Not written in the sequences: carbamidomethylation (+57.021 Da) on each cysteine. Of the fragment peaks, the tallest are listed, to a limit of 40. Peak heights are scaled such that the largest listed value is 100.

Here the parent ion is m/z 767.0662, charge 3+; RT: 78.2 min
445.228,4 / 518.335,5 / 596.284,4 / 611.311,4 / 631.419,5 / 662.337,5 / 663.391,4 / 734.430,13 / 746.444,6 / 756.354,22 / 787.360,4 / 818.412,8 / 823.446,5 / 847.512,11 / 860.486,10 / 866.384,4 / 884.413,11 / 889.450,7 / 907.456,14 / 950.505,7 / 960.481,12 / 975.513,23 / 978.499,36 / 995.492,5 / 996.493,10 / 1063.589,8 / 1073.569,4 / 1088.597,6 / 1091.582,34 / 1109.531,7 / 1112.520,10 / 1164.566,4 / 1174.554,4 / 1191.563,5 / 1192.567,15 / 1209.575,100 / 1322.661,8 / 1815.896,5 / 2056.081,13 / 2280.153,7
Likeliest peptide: ENPIRPQAALPDLQGFEFEK
Chance of being right: 90%
Mods: none | Theoretical neutral mass: 2298.1644 Da | Precursor error: +5.4 ppm | Intensity explained: 45% | Measured neutral mass: 2298.177 Da | Residues the ladder does not order: E1-N2, P3-A9, D12-L13, G15-K20
Assigned peaks: 756.354 y6, 884.413 y7, 1112.520 y9, 1209.575 y10, 1322.661 y11, 2056.081 y18, 1191.563 y10-18, 596.284 y10-18(2+), 818.412 b7-17, 889.450 b8-17, 445.228 b8-17(2+), 960.481 b9-17, 1073.569 b10-17, 663.391 int(PIRPQA)

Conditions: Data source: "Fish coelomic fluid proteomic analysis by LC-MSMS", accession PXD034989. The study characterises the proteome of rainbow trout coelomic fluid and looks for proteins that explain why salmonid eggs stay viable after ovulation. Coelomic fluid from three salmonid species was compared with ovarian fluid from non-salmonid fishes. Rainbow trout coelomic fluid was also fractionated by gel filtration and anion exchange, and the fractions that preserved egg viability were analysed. Proteins were subjected to digestion with trypsin. Spectra were acquired on timsTOF Pro.